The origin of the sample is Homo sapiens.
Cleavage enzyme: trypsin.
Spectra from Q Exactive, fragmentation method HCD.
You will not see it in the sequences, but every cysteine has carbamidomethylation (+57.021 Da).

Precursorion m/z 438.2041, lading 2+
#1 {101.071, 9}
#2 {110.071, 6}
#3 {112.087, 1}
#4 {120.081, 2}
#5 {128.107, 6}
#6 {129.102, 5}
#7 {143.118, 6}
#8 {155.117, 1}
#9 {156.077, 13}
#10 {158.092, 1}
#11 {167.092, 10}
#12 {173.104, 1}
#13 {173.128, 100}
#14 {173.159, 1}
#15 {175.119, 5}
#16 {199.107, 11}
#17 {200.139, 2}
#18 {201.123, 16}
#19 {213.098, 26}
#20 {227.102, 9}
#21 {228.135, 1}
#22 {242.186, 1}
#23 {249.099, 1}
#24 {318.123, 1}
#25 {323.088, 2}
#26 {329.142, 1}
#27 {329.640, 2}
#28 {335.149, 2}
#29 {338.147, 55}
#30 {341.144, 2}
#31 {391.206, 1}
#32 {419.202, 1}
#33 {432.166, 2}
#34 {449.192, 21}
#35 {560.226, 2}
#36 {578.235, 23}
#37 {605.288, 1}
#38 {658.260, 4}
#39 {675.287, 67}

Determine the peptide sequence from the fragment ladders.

A neutral mass of 874.394 Da follows from the precursor at m/z 438.2041 with charge 2+.

Reading the y ions from the C-terminus, with water plus a proton (19.018) as the start:
y1 175.119: +156.101 = R
y2 335.149: +160.030 = C(+57.02)
y3 449.192: +114.043 = N
y4 578.235: +129.043 = E
y5 675.287: +97.052 = P
Gap between the last y ion and the whole peptide (MH+): 200.11 = a gap (could be L/I + S, or T + V, in either order)

That gives [gap 200.11]PENCR; these steps do not settle the rest.

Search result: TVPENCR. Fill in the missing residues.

200.11: TV, 200.116 by calculation
Total: 874.397 Da calculated, 874.394 Da from the precursor.

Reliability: 0.99
Ion assignments: y1 = 175.12, y2 = 335.15, y3 = 449.19, y4 = 578.24, y5 = 675.29, y5²⁺ = 338.15, b2 = 201.12, y1-NH3 = 158.09, y2-NH3 = 318.12, y3-NH3 = 432.17, y4-H2O = 560.23, y5-NH3 = 658.26, y5-H2O²⁺ = 329.14, a2 = 173.13, internal PE-CO = 199.11, internal PE = 227.10, internal PEN = 341.14, R-NH3 immonium = 112.09